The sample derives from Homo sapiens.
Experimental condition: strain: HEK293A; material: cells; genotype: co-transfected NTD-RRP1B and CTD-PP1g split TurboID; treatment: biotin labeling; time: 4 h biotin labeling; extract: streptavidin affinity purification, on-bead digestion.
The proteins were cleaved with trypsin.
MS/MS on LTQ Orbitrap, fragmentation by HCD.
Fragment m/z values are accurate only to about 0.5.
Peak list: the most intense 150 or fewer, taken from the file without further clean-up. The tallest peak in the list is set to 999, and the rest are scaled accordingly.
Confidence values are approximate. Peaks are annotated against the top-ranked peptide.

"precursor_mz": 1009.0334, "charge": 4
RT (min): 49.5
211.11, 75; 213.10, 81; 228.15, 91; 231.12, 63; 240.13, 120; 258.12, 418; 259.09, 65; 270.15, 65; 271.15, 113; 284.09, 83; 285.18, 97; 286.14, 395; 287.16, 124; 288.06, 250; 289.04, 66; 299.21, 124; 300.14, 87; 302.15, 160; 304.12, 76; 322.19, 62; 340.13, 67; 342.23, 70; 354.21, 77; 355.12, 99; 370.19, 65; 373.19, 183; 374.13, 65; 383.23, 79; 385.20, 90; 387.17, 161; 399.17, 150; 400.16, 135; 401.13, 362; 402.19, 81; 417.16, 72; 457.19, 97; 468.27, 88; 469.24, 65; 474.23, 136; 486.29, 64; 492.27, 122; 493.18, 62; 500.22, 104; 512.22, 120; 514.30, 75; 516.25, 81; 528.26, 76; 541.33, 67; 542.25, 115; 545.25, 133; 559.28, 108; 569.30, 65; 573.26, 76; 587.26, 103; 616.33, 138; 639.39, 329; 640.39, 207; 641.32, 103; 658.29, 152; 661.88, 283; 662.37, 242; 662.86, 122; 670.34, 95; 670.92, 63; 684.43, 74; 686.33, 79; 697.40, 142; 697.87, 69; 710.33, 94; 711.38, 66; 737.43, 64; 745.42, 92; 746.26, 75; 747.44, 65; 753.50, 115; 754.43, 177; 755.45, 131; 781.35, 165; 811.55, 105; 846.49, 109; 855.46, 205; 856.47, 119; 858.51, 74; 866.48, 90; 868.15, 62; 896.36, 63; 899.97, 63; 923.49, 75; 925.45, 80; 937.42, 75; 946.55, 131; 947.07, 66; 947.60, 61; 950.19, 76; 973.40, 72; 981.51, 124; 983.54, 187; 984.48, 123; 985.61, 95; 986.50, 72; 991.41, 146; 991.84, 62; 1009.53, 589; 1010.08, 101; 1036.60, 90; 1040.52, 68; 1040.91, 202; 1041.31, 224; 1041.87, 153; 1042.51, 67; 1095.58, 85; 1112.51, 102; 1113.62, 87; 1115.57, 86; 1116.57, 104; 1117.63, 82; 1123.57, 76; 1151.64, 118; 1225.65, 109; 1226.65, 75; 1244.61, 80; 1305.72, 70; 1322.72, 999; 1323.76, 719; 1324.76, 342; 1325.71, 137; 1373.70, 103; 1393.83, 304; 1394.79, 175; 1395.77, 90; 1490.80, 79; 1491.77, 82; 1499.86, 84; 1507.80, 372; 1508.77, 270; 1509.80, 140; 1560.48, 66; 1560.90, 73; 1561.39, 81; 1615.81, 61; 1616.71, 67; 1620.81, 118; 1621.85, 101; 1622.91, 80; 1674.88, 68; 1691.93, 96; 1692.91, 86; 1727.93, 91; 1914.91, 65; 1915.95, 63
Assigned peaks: {"258.12": "a2", "286.14": "b2", "304.12": "y2-H2O", "322.19": "y2", "373.19": "a3", "383.23": "b3-H2O", "401.13": "b3", "402.19": "b3 isotope", "492.27": "y4", "516.25": "b4", "545.25": "a5", "573.26": "b5", "639.39": "y5", "658.29": "a6", "661.88": "y11++", "686.33": "b6", "697.40": "y12++", "737.43": "y6-NH3", "754.43": "y6", "846.49": "y15++", "855.46": "y7", "856.47": "y7 isotope", "896.36": "b8-H2O", "946.55": "y26+++", "983.54": "y8", "984.48": "y8 isotope", "1040.91": "y29+++", "1095.58": "y9-NH3", "1112.51": "y9", "1113.62": "y9 isotope", "1225.65": "y10", "1226.65": "y10 isotope", "1305.72": "y11-NH3", "1322.72": "y11", "1323.76": "y11 isotope", "1393.83": "y12", "1394.79": "y12 isotope", "1490.80": "y13-NH3", "1491.77": "y13-NH3 isotope", "1507.80": "y13", "1508.77": "y13 isotope", "1560.48": "y29++", "1620.81": "y14", "1621.85": "y14 isotope", "1691.93": "y15", "1692.91": "y15 isotope"}
Match: VWDDGIIDPADTRLVLGLSFSAALNAPIEKTDFGIFR
Confidence: firm
Modified residues: none | Elemental formula: C185H286N46O55 | Calculated monoisotopic mass: 4032.0997 Da | Mass error: +1.2 ppm | Intensity explained: 44% | Bond coverage: 20 of 36 | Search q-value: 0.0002 | Protein match: Methylcrotonoyl-CoA carboxylase beta chain, mitochondrial (MCCC2, Q9HCC0) | Location: 526-562 | Organism: Homo sapiens | Measured neutral mass: 4032.104 Da | Stretches of unproven order: V1-W2, I7-D8, P9-D11, T12-A22, G34-I35, F36-R37